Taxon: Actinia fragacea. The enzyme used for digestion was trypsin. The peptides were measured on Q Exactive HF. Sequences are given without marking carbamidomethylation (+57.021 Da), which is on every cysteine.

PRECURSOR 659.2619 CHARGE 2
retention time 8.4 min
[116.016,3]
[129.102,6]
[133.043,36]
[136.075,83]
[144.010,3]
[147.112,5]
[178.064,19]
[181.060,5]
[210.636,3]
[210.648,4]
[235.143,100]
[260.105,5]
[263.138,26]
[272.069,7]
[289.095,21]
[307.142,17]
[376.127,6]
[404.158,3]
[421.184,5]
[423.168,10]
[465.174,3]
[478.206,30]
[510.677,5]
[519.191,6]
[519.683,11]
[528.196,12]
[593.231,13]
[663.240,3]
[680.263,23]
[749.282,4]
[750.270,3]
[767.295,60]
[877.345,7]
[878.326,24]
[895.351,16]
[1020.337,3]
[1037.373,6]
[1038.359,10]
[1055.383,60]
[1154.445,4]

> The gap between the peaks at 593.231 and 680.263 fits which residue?
A residue mass of 87.032, that of serine (S), matches the observed gap of 87.032.

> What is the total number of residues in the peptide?
Its length is 11 residues.

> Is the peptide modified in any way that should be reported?
No reportable modification.

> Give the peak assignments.
235.143 is a2; 136.075 is imm(Y); 767.295 is y7; 1055.383 is y9; 133.043 is imm(C(cam)); 478.206 is y4; 263.138 is b2; 878.326 is y8-NH3; 680.263 is y6; 289.095 is CQ internal; 307.142 is y2; 895.351 is y8; 593.231 is y5; 528.196 is y9++; 519.683 is y9-NH3++; 423.168 is b3; 1038.359 is y9-NH3; 877.345 is y8-H2O; 376.127 is CQS internal; 129.102 is y1-H2O; 1037.373 is y9-H2O; 519.191 is y9-H2O++; 421.184 is y3; 147.112 is y1; 260.105 is VC internal; 749.282 is y7-H2O; 1154.445 is y10; 750.270 is y7-NH3; 663.240 is y6-NH3; 404.158 is y3-NH3

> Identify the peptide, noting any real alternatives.
YVCQSSDGNCK
Assignment confidence: near certain

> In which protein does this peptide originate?
CD59 glycoprotein-like (LOC116291007, A0A6P8HMV9, Actinia tenebrosa), residues 24 to 34.